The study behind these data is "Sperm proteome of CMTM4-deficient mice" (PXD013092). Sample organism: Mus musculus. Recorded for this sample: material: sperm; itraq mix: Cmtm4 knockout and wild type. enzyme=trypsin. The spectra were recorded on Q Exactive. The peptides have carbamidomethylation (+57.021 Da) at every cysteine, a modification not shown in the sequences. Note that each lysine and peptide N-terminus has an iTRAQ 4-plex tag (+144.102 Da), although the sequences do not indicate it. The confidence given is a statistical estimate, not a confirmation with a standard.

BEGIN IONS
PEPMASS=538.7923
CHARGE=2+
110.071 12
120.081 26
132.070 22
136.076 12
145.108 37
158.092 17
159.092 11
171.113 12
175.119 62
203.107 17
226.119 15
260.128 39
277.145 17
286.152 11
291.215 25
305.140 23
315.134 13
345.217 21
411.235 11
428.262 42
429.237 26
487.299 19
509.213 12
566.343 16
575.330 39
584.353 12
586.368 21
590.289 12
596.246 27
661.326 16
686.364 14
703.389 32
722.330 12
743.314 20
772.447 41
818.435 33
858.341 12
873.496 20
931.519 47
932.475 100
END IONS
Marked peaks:
145.108,tag ion
158.092,y1-NH3
159.092,Imm-W
175.119,y1
277.145,a1
286.152,y3-NH3
305.140,b1
487.299,y5
586.368,y6
590.289,b3
661.326,b4
772.447,y7
Proposed peptide: CWVALGAR
Match confidence: 0.99
Molecular formula: C45[13C]3H77N14[15N]O11S | Precursor mass error: -1.7 ppm | Share of listed intensity explained: 29% | Bond coverage: 5 of 7 | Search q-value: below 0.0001 | Protein: Mannosyl-oligosaccharide glucosidase (Mogs, Q80UM7) | Measured neutral mass: 1075.570 Da